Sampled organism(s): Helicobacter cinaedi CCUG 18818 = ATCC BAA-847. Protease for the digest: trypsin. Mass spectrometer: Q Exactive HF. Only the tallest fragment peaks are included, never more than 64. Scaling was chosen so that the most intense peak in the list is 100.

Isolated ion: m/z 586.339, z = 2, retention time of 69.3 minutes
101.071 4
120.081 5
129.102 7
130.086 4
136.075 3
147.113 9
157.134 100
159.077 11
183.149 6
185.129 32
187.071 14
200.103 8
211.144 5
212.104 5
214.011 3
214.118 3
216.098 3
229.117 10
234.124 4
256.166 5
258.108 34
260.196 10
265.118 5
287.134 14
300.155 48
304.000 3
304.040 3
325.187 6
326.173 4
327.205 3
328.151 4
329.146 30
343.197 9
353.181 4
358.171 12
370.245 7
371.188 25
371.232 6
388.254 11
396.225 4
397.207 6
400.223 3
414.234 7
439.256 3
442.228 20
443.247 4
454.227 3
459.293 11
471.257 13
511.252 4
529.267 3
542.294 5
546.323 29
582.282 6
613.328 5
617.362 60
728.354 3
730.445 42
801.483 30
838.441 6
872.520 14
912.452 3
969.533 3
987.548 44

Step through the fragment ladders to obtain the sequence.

The precursor m/z of 586.339 at charge 2+ translates to a neutral mass of 1170.663 Da.

The y-ion series, read from the C-terminus, with a start of 19.018 (water plus a proton):
y1 147.113: +128.095 = K
y2 260.196: +113.083 = L/I
y3 388.254: +128.058 = Q
y4 459.293: +71.039 = A
y5 546.323: +87.030 = S
y6 617.362: +71.039 = A
y7 730.445: +113.083 = L/I
y8 801.483: +71.038 = A
y9 872.520: +71.037 = A
y10 987.548: +115.028 = D
How far from the last y ion to MH+? 184.12 = a gap that may be A + L/I (this step gives no order)

Stepping through the b ions from the N-terminus, beginning from a proton (1.007):
b2 185.129: +184.122 = a gap that may be A + L/I (this step gives no order)
b3 300.155: +115.026 = D
b5 442.228: +142.073 = perhaps A + A

Putting the steps together: {184.122}DAALASAQLK. This is not a full sequence. Each L may be isoleucine.

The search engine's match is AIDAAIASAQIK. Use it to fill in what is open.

184.122: AI, 184.121 by calculation
Its calculated mass is 1170.661 Da, and the precursor gives 1170.663.

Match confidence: high, 99%
Interpreted peaks:
147.113 → y1
260.196 → y2
388.254 → y3
459.293 → y4
546.323 → y5
617.362 → y6
730.445 → y7
801.483 → y8
872.520 → y9
987.548 → y10
185.129 → b2
300.155 → b3
442.228 → b5
129.102 → y1-H2O
130.086 → y1-NH3
370.245 → y3-H2O
371.232 → y3-NH3
969.533 → y10-H2O
353.181 → b4-H2O
157.134 → a2
414.234 → a5
159.077 → AS internal
187.071 → DA internal
200.103 → AQ internal
229.117 → ID internal
256.166 → AAI internal
258.108 → DAA internal
287.134 → SAQ internal
327.205 → AAIA internal
343.197 → AIAS internal
358.171 → ASAQ internal
101.071 → Q immonium